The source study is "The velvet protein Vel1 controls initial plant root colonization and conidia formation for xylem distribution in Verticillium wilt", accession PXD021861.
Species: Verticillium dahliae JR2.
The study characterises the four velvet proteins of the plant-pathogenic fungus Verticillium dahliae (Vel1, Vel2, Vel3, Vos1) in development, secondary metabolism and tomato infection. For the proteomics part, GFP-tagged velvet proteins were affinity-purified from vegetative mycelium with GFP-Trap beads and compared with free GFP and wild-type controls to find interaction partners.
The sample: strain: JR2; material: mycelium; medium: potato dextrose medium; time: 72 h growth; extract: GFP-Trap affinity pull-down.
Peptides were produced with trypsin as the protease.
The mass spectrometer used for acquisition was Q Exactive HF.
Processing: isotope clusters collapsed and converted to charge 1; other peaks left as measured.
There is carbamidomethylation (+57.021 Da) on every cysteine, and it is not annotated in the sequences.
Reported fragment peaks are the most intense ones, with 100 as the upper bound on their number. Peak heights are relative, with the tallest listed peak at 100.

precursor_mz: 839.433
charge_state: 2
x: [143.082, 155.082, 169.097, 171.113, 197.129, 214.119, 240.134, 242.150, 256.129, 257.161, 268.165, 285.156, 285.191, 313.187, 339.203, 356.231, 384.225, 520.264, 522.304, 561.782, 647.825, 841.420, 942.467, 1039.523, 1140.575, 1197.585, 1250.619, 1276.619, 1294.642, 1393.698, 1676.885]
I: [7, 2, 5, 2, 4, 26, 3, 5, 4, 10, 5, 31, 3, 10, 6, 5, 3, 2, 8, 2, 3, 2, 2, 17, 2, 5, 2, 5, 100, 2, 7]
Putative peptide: AAAAVPGTPTGFDLYAR (prob. 0.99)
Modified residues: none
Bond coverage: 10 of 16
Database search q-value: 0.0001
Neutral mass: 1676.851 Da
Order not shown by the fragments: G11-D13, L14-R17
Ion assignments:
143.08,b2
155.08,internal-PG
171.11,internal-AV
197.13,internal-VP
214.12,b3
242.15,internal-AAV
256.13,internal-PGT
257.16,a4
268.17,internal-AVP
285.16,b4
313.19,internal-AAAV
339.20,internal-AAVP
356.23,a5
384.23,b5
520.26,y9^2
522.30,y4
561.78,y10-H2O^2
647.83,y12^2
841.42,y7
942.47,y8
1039.52,y9
1140.58,y10
1197.59,y11
1294.64,y12